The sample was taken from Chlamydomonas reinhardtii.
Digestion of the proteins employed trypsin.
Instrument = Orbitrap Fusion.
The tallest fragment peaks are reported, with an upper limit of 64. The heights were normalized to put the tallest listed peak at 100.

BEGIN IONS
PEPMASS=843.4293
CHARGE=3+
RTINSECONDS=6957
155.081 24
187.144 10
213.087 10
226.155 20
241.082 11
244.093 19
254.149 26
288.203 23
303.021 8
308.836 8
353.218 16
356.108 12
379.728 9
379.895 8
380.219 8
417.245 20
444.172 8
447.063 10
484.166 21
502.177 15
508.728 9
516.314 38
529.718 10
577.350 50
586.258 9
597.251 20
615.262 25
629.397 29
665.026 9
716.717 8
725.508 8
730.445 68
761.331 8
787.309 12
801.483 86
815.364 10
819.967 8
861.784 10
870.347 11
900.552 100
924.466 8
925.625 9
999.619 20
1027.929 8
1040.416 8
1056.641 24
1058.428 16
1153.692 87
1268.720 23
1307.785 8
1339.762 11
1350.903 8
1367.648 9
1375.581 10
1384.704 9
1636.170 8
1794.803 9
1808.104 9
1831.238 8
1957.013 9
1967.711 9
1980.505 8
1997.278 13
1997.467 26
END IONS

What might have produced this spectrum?
EEDQLGDTSTLADPGVVATLVELR - almost certain

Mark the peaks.
155.08 PG internal | 213.09 DP internal | 241.08 b2-H2O | 244.09 DQ internal | 254.15 PGV internal | 288.20 y2 | 353.22 PGVV internal | 356.11 b3-H2O | 417.25 y3 | 484.17 b4-H2O | 502.18 b4 | 516.31 y4 | 577.35 y11++ | 597.25 b5-H2O | 615.26 b5 | 629.40 y5 | 730.45 y6 | 787.31 b7 | 801.48 y7 | 870.35 b8-H2O | 900.55 y8 | 999.62 y9 | 1056.64 y10 | 1058.43 b10-H2O | 1153.69 y11 | 1268.72 y12 | 1339.76 y13 | 1375.58 b13